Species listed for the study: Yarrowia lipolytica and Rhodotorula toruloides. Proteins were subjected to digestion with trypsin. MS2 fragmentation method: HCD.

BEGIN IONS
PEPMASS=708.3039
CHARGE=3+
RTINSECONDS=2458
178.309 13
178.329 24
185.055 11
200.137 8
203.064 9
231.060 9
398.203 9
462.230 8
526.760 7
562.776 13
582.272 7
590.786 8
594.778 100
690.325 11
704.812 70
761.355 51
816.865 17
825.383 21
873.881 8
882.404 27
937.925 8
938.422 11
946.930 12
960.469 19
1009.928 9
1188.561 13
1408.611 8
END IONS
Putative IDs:
1. DDENQIC[Nethylmaleimide]QNC[Nethylmaleimide]GGVGHRK | probable, 90%
Modified residues: N-ethylmaleimide on C7 and N-ethylmaleimide on C10
Molecular formula: C84H131N29O32S2
Theoretical neutral mass: 2121.8956 Da
Bond coverage: 7 of 16
Fragment assignments: 203.064 (a2), 231.060 (b2), 526.760 (y9²⁺), 582.272 (y10-NH3²⁺), 590.786 (y10²⁺), 704.812 (y11²⁺), 761.355 (y12²⁺), 816.865 (y13-NH3²⁺), 825.383 (y13²⁺), 873.881 (y14-NH3²⁺), 882.404 (y14²⁺), 937.925 (y15-H2O²⁺), 938.422 (y15-NH3²⁺), 946.930 (y15²⁺), 1408.611 (y11)